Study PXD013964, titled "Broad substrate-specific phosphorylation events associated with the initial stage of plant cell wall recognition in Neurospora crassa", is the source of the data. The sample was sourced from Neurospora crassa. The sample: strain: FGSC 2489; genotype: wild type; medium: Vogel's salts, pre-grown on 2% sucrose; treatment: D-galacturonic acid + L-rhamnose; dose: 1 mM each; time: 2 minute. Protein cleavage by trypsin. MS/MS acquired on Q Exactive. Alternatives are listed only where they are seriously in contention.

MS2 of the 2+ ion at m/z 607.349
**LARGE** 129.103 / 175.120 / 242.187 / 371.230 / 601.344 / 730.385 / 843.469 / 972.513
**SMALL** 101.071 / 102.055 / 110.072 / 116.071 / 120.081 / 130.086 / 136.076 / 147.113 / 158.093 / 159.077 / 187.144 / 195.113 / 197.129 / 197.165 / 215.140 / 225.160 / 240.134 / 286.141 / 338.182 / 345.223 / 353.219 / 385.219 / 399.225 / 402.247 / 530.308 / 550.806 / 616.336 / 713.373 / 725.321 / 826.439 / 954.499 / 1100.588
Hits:
#1 LKELEAQGAVR: 0.99
PTMs: none
Elemental formula: C52H92N16O17
Intensity explained: 57%
Order taken from the database: A9-V10
Fragment annotation:
175.120 → y1
345.223 → y3
402.247 → y4
530.308 → y5
601.344 → y6
730.385 → y7
843.469 → y8
972.513 → y9
550.806 → y10(2+)
242.187 → b2
371.230 → b3
158.093 → y1-17
385.219 → y4-17
826.439 → y8-17
954.499 → y9-18
225.160 → b2-17
353.219 → b3-18
101.071 → imm. Q
102.055 → imm. E